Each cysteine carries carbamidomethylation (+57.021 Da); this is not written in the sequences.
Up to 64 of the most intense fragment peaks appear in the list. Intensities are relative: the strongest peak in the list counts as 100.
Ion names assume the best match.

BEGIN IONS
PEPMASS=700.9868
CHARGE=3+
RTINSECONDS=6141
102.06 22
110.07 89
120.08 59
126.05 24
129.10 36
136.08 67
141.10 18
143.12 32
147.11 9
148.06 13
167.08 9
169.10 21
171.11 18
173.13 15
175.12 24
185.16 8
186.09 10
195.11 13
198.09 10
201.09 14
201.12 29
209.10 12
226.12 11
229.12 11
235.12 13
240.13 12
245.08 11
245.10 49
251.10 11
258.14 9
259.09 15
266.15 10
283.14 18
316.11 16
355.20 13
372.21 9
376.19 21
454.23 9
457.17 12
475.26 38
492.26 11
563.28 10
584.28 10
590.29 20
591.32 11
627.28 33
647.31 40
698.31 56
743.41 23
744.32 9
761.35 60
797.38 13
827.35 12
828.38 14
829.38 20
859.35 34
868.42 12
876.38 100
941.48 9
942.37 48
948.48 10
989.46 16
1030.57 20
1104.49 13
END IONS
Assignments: 175.12: y1 +R, 376.19: y3 +NS, 475.26: y4 +V, 590.29: y5 +D, 647.31: y6 +G, 761.35: y7 +N, 876.38: y8 +D, 989.46: y9 +I, 1104.49: y10 +D, 171.11: b2 +AV, 627.28: b6, 797.38: b8 +GL, 868.42: b9 +A, 744.32: y7-NH3, 859.35: y8-NH3, 563.28: b6-CH4SO, 143.12: a2, 316.11: int(AED), 454.23: int(PDGLA), 457.17: int(PM(ox)PD), 102.06: immonium E
Candidate peptides:
1) AVPM(ox)PDGLAEDIDNGDVNSR, confident, 99%
Calculated mass: 2099.9430 Da
Bonds covered: 13 of 19
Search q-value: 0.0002
Neutral mass: 2099.939 Da
Stretches of unproven order: A1-V2, P3-D6, G7-L8, N18-S19

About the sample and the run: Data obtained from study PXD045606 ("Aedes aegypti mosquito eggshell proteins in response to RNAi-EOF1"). Sample species: Aedes aegypti aegypti. The sample: material: eggshell from mature ovarian follicles; extract: 6 M guanidine hydrochloride extraction, gel band; time: 4 days after blood meal. Digestion: trypsin. Note that the instrument was Q Exactive Plus.